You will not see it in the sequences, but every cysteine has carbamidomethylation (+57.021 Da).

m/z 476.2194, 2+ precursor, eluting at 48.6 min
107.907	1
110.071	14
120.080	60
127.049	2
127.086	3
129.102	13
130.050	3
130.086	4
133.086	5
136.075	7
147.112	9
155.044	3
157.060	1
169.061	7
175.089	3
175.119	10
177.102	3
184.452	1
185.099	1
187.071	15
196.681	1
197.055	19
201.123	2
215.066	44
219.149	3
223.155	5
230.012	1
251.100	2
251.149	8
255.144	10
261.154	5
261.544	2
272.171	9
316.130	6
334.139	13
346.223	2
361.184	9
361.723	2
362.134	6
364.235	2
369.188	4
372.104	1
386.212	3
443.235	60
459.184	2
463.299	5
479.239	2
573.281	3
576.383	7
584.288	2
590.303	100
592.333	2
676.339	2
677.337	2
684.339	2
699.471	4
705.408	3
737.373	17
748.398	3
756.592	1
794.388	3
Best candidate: (ac)-DGFFGNPR
Match confidence: very high, 99%
Other candidates: none
Elemental formula: C43H58N12O13
Monoisotopic mass: 950.4246 Da
Error: -0.4 ppm
Share of listed intensity explained: 69%
Cleavages seen: 7 of 7
Residues the ladder does not order: none
Peak annotations: F immonium at 120.080 | a1+ at 130.050 | y1+ at 175.119 | a2+ at 187.071 | b2-H2O+ at 197.055 | b2+ at 215.066 | y2-NH3+ at 255.144 | y2+ at 272.171 | a3+ at 334.139 | b3+ at 362.134 | y6++ at 369.188 | y3+ at 386.212 | y4+ at 443.235 | y5-NH3+ at 573.281 | y5+ at 590.303 | y6+ at 737.373 | y7+ at 794.388

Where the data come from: Sample source (organism): Homo sapiens. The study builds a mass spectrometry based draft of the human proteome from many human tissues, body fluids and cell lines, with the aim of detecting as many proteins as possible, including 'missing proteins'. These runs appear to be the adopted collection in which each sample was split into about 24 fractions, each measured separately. Enzyme used for proteolysis: trypsin. The fragments were produced by HCD.